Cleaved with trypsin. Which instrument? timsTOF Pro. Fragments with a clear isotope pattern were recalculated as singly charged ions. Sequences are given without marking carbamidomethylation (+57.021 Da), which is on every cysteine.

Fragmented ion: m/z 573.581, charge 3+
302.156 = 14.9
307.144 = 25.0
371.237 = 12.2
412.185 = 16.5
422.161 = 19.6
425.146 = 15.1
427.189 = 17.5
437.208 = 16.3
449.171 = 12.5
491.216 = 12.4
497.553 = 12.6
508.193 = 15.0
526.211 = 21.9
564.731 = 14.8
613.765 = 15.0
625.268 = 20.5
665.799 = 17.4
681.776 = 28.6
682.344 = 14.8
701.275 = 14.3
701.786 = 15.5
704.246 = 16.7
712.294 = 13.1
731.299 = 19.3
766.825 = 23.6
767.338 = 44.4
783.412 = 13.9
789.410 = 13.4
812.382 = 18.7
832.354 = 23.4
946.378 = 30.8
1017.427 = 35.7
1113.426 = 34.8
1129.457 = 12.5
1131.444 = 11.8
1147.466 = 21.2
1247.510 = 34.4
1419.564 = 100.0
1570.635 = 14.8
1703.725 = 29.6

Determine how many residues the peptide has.
Its length is 14 residues.

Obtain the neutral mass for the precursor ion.
From (m/z − 1.00728) × 3 we get 1717.721 Da.

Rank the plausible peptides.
{"WLGDTEANHCLDCK": "99%"}

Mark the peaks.
307.144 y2 | 526.211 int(HCLD) | 564.731 y9-18^2 | 681.776 y11^2 | 701.275 y12-18^2 | 766.825 y13^2 | 832.354 y6 | 946.378 y7 | 1017.427 y8 | 1129.457 y9-17 | 1247.510 y10 | 1419.564 y12

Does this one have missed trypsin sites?
It has none.